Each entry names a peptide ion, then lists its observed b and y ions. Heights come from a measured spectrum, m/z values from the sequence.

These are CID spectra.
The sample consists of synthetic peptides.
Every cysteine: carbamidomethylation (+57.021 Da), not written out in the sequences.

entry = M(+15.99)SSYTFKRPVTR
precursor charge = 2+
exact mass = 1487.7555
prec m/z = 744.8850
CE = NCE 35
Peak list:
    {235.075, 12} b2
    {276.167, 27} y2
    {322.107, 13} b3
    {375.235, 34} y3
    {378.746, 5} y6(2+)
    {431.194, 40} b7(2+)
    {452.280, 13} y7(2+)
    {472.288, 18} y4
    {485.170, 38} b4
    {584.335, 11} y9(2+)
    {586.218, 58} b5
    {607.305, 18} b10(2+)
    {627.851, 33} y10(2+)
    {628.389, 22} y5
    {671.367, 47} y11(2+)
    {756.484, 22} y6
    {861.381, 5} b7
    {903.552, 100} y7
    {1004.600, 6} y8
    {1017.482, 5} b8
    {1114.535, 20} b9
    {1167.663, 9} y9
    {1213.603, 48} b10
    {1254.695, 3} y10
    {1314.651, 16} b11
    {1341.727, 58} y11
//

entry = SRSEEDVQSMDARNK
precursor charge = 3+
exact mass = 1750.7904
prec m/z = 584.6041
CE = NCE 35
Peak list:
    {209.132, 1} y3(2+)
    {230.611, 1} b4(2+)
    {244.140, 8} b2
    {244.651, 8} y4(2+)
    {261.156, 1} y2
    {295.132, 1} b5(2+)
    {302.164, 1} y5(2+)
    {331.172, 1} b3
    {352.646, 4} b6(2+)
    {367.684, 4} y6(2+)
    {402.180, 9} b7(2+)
    {411.200, 11} y7(2+)
    {417.257, 2} y3
    {460.215, 5} b4
    {475.230, 7} y8(2+)
    {488.294, 29} y4
    {509.725, 9} b9(2+)
    {524.764, 29} y9(2+)
    {575.246, 100} b10(2+)
    {589.258, 2} b5
    {603.321, 15} y5
    {646.799, 2} y11(2+)
    {668.278, 1} b12(2+)
    {704.285, 46} b6
    {711.320, 3} y12(2+)
    {734.361, 10} y6
    {746.328, 6} b13(2+)
    {754.836, 7} y13(2+)
    {803.350, 37} b14(2+)
    {803.353, 37} b7
    {821.393, 31} y7
    {931.412, 11} b8
    {949.452, 5} y8
    {1018.444, 3} b9
    {1149.484, 1} b10
    {1264.511, 3} b11
//

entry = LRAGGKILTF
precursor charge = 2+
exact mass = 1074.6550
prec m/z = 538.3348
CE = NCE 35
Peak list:
    {166.086, 32} y1
    {228.140, 1} b5(2+)
    {267.134, 56} y2
    {270.192, 10} b2
    {292.187, 2} b6(2+)
    {339.713, 35} y6(2+)
    {341.230, 4} b3
    {348.729, 16} b7(2+)
    {368.224, 9} y7(2+)
    {380.218, 7} y3
    {398.251, 6} b4
    {403.742, 18} y8(2+)
    {405.271, 46} b8(2+)
    {455.272, 7} b5
    {455.795, 100} b9(2+)
    {481.793, 3} y9(2+)
    {493.302, 3} y4
    {583.367, 34} b6
    {621.397, 1} y5
    {678.419, 10} y6
    {696.452, 54} b7
    {735.440, 2} y7
    {806.477, 19} y8
    {809.536, 95} b8
    {910.583, 5} b9
    {962.578, 1} y9
//

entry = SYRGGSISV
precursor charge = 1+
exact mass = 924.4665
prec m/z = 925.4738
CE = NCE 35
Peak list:
    {318.202, 1} y3
    {405.234, 1} y4
    {407.204, 62} b3
    {462.256, 2} y5
    {464.225, 12} b4
    {519.277, 8} y6
    {521.247, 6} b5
    {608.279, 17} b6
    {675.378, 33} y7
    {721.363, 34} b7
    {808.395, 100} b8
    {838.442, 5} y8
//

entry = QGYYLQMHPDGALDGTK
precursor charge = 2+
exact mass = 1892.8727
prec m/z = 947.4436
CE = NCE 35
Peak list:
    {305.182, 18} y3
    {349.151, 1} b3
    {420.209, 7} y4
    {511.232, 1} b8(2+)
    {512.214, 2} b4
    {533.293, 3} y5
    {571.269, 2} y11(2+)
    {604.330, 1} y6
    {617.271, 2} b10(2+)
    {625.298, 3} b5
    {635.298, 3} y12(2+)
    {661.352, 41} y7
    {681.301, 1} b12(2+)
    {691.840, 5} y13(2+)
    {753.357, 5} b6
    {773.372, 13} y14(2+)
    {776.378, 5} y8
    {795.356, 1} b14(2+)
    {854.904, 8} y15(2+)
    {873.431, 100} y9
    {874.391, 28} b16(2+)
    {883.414, 26} y16(2+)
    {884.397, 8} b7
    {1010.490, 46} y10
    {1021.456, 24} b8
    {1118.509, 4} b9
    {1141.531, 25} y11
    {1233.536, 10} b10
    {1269.589, 10} y12
    {1290.557, 1} b11
    {1361.594, 3} b12
    {1382.673, 7} y13
    {1474.678, 3} b13
    {1545.737, 5} y14
    {1589.705, 17} b14
    {1646.727, 1} b15
    {1708.800, 1} y15
    {1747.774, 1} b16
    {1765.821, 1} y16
//

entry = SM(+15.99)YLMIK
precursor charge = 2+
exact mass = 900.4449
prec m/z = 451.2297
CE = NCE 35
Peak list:
    {147.113, 6} y1
    {235.075, 20} b2
    {260.197, 9} y2
    {334.196, 2} y5(2+)
    {391.237, 15} y3
    {398.138, 9} b3
    {407.714, 8} y6(2+)
    {504.321, 13} y4
    {511.222, 7} b4
    {642.263, 8} b5
    {667.385, 100} y5
    {755.347, 11} b6
    {814.420, 1} y6
//

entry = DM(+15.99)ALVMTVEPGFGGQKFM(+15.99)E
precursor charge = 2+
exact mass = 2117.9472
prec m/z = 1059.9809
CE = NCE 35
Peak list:
    {295.096, 1} y2
    {334.107, 4} b3
    {442.164, 3} y3
    {447.191, 5} b4
    {546.259, 9} b5
    {557.255, 1} y10(2+)
    {570.259, 4} y4
    {671.311, 1} y12(2+)
    {677.300, 7} b6
    {698.318, 1} y5
    {755.339, 4} y6
    {778.347, 6} b7
    {812.361, 13} y7
    {836.889, 2} y15(2+)
    {839.402, 2} b16(2+)
    {877.416, 12} b8
    {893.431, 4} y16(2+)
    {912.937, 25} b17(2+)
    {928.950, 6} y17(2+)
    {959.429, 4} y8
    {986.454, 26} b18(2+)
    {1002.467, 16} y18(2+)
    {1006.458, 23} b9
    {1016.451, 7} y9
    {1103.511, 2} b10
    {1113.503, 100} y10
    {1160.533, 2} b11
    {1242.546, 52} y11
    {1307.601, 7} b12
    {1341.614, 12} y12
    {1364.622, 2} b13
    {1421.644, 1} b14
    {1442.662, 20} y13
    {1549.703, 3} b15
    {1573.703, 19} y14
    {1672.771, 7} y15
    {1677.797, 4} b16
    {1785.855, 1} y16
    {1824.866, 6} b17
    {1856.892, 1} y17
//